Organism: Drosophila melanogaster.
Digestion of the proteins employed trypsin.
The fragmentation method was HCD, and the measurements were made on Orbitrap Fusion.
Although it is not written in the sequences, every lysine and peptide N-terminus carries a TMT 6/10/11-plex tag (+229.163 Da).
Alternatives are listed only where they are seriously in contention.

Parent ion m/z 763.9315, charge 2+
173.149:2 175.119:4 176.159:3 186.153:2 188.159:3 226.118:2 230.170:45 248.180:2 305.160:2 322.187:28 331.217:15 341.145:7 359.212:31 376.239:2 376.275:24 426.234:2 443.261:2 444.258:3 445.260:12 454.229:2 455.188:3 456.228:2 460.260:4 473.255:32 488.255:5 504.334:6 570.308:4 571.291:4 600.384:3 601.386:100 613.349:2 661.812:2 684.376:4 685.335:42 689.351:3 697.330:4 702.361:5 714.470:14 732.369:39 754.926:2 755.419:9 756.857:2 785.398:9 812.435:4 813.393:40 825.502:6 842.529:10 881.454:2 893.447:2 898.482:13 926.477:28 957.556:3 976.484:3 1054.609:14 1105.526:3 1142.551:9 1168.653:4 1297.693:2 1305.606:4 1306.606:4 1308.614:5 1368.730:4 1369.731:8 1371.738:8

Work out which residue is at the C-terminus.
That is lysine (K).

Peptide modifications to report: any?
No.

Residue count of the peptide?
The peptide is 9 residues long.

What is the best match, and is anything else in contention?
ENPDQLPQK - 0.99

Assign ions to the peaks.
601.386 (y3), 230.170 (intact tag), 685.335 (b4), 813.393 (b5), 473.255 (b2), 359.212 (b1), 926.477 (b6), 376.275 (y1), 331.217 (a1), 1054.609 (y7), 714.470 (y4), 898.482 (a6), 445.260 (a2), 842.529 (y5), 785.398 (a5), 755.419 (p-NH3^2), 341.145 (PDQ internal), 825.502 (y5-NH3), 504.334 (y2), 570.308 (b3), 1168.653 (y8), 455.188 (NPDQ internal), 957.556 (y6), 754.926 (p-H2O^2), 456.228 (b2-NH3), 454.229 (PDQL internal), 226.118 (PQ internal)

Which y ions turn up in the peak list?
y1, y2, y3, y4, y5, y6, y7 and y8.